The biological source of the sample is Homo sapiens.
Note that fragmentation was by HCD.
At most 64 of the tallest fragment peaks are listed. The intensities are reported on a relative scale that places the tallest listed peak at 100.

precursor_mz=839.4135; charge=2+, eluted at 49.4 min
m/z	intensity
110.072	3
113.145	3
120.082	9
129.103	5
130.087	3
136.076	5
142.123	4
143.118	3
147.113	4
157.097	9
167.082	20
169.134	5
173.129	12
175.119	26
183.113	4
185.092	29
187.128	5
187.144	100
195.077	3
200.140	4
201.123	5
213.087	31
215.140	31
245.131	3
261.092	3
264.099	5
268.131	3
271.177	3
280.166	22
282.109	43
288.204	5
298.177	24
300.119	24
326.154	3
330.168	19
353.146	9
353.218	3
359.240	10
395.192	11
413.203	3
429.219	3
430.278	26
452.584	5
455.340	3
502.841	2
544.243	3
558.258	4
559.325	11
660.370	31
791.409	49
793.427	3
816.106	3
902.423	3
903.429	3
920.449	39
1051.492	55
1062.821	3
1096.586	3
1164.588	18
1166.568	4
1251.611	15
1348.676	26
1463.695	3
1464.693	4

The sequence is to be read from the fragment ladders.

The neutral mass is 1676.812 Da for the 2+ precursor at m/z 839.4135.

y ladder from the C-terminus, baseline water + proton = 19.018:
y1 175.119: +156.101 = R
y2 288.204: +113.085 = L/I
y3 359.240: +71.036 = A
y4 430.278: +71.038 = A
y5 559.325: +129.047 = E
y6 660.370: +101.045 = T
y7 791.409: +131.039 = M
y8 920.449: +129.040 = E
y9 1051.492: +131.043 = M
y10 1164.588: +113.096 = L/I
y11 1251.611: +87.023 = S
y12 1348.676: +97.065 = P
y13 1463.695: +115.019 = D
MH+ - last y ion: 214.12 = perhaps L/I + T (order unknown)

Beginning at a proton (1.007), read the b ions from the N-terminus:
b2 215.140: +214.133 = perhaps L/I + T (order unknown)
b3 330.168: +115.028 = D

Combined: <gap 214.133>DPSLMEMTEAALR. These steps give only the mass of each gap. Read L as L or I.

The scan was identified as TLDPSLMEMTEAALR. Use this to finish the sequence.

214.133 = TL (calculated 214.132)
The peptide's calculated mass is 1676.811 Da.

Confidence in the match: firm, 99%
Assigned peaks:
  175.12 y1
  288.20 y2
  359.24 y3
  430.28 y4
  559.33 y5
  660.37 y6
  791.41 y7
  920.45 y8
  1051.49 y9
  1164.59 y10
  1251.61 y11
  1348.68 y12
  1463.70 y13
  215.14 b2
  330.17 b3
  271.18 y2-NH3
  903.43 y8-NH3
  187.14 a2
  157.10 int PS-CO
  167.08 int PS-H2O
  173.13 int SL-CO
  183.11 int SL-H2O
  185.09 int PS
  201.12 int SL
  213.09 int DP
  245.13 int LM
  261.09 int ME
  280.17 int PSL-H2O
  282.11 int DPS-H2O
  298.18 int PSL
  300.12 int DPS
  413.20 int LDPS
  429.22 int PSLM
  558.26 int PSLME
  1464.69 y13 M+1